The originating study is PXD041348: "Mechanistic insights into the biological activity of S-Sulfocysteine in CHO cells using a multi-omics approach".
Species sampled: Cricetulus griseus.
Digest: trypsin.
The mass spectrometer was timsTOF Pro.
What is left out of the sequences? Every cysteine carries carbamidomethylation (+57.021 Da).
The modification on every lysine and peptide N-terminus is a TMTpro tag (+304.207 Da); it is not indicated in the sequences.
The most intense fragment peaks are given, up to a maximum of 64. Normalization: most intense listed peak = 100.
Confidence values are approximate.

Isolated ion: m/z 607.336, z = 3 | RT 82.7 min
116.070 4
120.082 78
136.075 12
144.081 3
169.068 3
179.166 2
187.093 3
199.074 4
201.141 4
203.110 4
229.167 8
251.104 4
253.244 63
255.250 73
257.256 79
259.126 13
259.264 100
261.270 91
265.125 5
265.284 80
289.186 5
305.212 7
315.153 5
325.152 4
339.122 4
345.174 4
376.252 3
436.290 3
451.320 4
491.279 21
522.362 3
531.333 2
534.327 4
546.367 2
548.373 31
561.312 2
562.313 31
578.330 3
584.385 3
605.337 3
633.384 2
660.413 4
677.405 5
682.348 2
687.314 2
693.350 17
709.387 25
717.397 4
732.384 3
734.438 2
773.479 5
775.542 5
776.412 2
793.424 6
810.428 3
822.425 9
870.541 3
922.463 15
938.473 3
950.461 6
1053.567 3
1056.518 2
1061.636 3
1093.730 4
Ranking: {"SWDQEPPQPK": 0.90}
Chemical formula: C70[13C]14H128N16[15N]4O24
Calculated mass: 1818.9761 Da
Matched intensity: 12%
Bonds covered: 6 of 9
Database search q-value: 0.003
Measured neutral mass: 1818.986 Da
Residues the ladder does not order: S1-W2, Q4-E5, P7-Q8
Fragment ions:
- y(2), 548.373
- y(6)-H2O++, 491.279
- b(3), 693.350
- a(5), 922.463
- cleaved tag, 305.212
- b(5), 950.461
- y(4), 773.479
- y(1), 451.320
- b(2), 578.330
- y(5), 870.541